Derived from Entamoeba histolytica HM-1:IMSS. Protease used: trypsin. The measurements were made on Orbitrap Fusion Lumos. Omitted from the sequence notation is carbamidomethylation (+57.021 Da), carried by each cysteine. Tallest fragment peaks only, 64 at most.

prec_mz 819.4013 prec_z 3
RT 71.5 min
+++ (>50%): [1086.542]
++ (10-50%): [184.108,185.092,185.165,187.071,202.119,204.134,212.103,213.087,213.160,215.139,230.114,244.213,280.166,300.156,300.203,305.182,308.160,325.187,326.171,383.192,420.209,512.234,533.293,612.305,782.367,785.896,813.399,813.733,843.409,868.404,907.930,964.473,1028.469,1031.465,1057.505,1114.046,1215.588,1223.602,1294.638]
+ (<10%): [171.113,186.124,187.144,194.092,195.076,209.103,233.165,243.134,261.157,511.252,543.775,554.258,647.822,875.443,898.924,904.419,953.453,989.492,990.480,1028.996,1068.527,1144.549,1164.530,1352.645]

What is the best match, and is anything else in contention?
QTLGEIEDYIAHPNENVIDTGK 0.99

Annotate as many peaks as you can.
1086.542: y10, 305.182: y3, 212.103: b2-H2O, 813.733: parent-NH3(3+), 187.071: GE internal, 420.209: y4, 230.114: b2, 204.134: y2, 907.930: y16(2+), 300.156: LGE internal, 1294.638: y12, 964.473: y17(2+), 1057.505: y19(2+), 1223.602: y11, 383.192: b4-NH3, 813.399: parent-H2O(3+), 202.119: a2, 533.293: y5, 1114.046: y20(2+), 843.409: y15(2+), 1215.588: b11-H2O, 785.896: y14(2+), 326.171: b3-NH3, 325.187: b3-H2O, 185.165: VI-CO internal, 868.404: b8-H2O, 213.087: b2-NH3, 612.305: y11(2+), 213.160: VI internal, 512.234: b5-NH3, 215.139: TL internal, 1031.465: b9-H2O, 187.144: TL-CO internal, 543.775: y10(2+), 171.113: LG internal, 1068.527: y10-H2O, 989.492: y9, 1028.996: y18(2+), 209.103: AH internal, 875.443: y8, 243.134: EI internal, 1144.549: b10-H2O, 1352.645: b12-H2O, 554.258: PNENV internal, 953.453: b17-H2O(2+), 898.924: y16-H2O(2+), 647.822: y12(2+), 186.124: y2-H2O, 511.252: b5-H2O